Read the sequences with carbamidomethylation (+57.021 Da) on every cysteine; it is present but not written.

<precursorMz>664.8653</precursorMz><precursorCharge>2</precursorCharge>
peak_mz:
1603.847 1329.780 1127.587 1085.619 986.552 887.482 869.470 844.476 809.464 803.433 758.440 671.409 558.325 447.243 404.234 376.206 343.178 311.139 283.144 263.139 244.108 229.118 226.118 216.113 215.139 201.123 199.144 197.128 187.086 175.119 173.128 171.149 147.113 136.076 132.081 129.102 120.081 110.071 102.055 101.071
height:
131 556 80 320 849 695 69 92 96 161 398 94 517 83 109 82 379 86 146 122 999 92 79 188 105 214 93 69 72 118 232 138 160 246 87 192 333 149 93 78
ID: GWVVESLPNSLK, 99%
Mods: none; Monoisotopic mass: 1327.7136 Da; Error: +1.8 ppm
Labelled peaks: b2 244.108, y9 986.552, y8 887.482, y5 558.325, y7 758.440, b3 343.178, y10 1085.619, SL-28 internal 173.128, SL internal 201.123, y1-18 129.102, a2 216.113, y1 147.113, VV-28 internal 171.149, y6 671.409, E immonium 102.055, VV internal 199.144, VE internal 229.118, y8-18 869.470

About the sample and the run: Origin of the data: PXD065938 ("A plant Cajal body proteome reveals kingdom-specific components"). The analysed material came from Nicotiana benthamiana. The sample: material: leaf nuclear fractions and isolated Cajal bodies; extract: fluorescence-activated sorted nuclei and particles, crosslink reversed; method: label-free, Orbitrap Exploris 480, top20 HCD; pooled peak list. Proteins were proteolysed with trypsin. Charge deconvolution was applied to those fragments whose charge was readable.